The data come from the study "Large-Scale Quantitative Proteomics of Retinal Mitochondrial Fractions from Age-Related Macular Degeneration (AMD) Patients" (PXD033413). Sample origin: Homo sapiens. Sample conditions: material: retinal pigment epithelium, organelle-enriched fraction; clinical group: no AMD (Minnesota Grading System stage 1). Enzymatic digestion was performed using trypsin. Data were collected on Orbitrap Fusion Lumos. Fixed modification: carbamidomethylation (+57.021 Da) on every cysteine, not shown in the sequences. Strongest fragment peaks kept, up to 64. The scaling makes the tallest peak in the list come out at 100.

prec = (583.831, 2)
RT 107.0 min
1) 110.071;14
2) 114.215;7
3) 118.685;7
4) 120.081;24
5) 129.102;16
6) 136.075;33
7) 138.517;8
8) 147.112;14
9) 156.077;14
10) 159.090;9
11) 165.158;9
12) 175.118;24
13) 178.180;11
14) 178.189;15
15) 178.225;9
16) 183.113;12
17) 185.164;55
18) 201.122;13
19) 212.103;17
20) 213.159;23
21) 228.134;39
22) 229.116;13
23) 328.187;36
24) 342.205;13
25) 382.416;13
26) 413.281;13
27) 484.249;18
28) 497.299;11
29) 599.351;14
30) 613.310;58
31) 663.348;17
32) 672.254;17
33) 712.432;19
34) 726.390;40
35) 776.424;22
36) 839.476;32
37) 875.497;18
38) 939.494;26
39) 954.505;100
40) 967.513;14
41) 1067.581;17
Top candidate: VLDLIFYQR
Estimated confidence: 99%
Also possible: none in contention
PTMs: none
Intensity explained: 53%
Bond coverage: 6 of 8
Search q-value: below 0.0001
From protein: Rho guanine nucleotide exchange factor 11 (ARHGEF11, O15085)
Neutral mass: 1165.647 Da
Stretches of unproven order: F6-Q8
Matched peaks:
1) 110.071;14 unknown
2) 114.215;7 unknown
3) 118.685;7 unknown
4) 120.081;24 F immonium
5) 129.102;16 unknown
6) 136.075;33 Y immonium
7) 138.517;8 unknown
8) 147.112;14 unknown
9) 156.077;14 unknown
10) 159.090;9 unknown
11) 165.158;9 unknown
12) 175.118;24 y1
13) 178.180;11 unknown
14) 178.189;15 unknown
15) 178.225;9 unknown
16) 183.113;12 unknown
17) 185.164;55 a2
18) 201.122;13 int LD-28
19) 212.103;17 unknown
20) 213.159;23 b2
21) 228.134;39 unknown
22) 229.116;13 int LD
23) 328.187;36 b3
24) 342.205;13 unknown
25) 382.416;13 unknown
26) 413.281;13 unknown
27) 484.249;18 unknown
28) 497.299;11 unknown
29) 599.351;14 unknown
30) 613.310;58 y4
31) 663.348;17 unknown
32) 672.254;17 unknown
33) 712.432;19 unknown
34) 726.390;40 y5
35) 776.424;22 unknown
36) 839.476;32 y6
37) 875.497;18 unknown
38) 939.494;26 unknown
39) 954.505;100 y7
40) 967.513;14 unknown
41) 1067.581;17 y8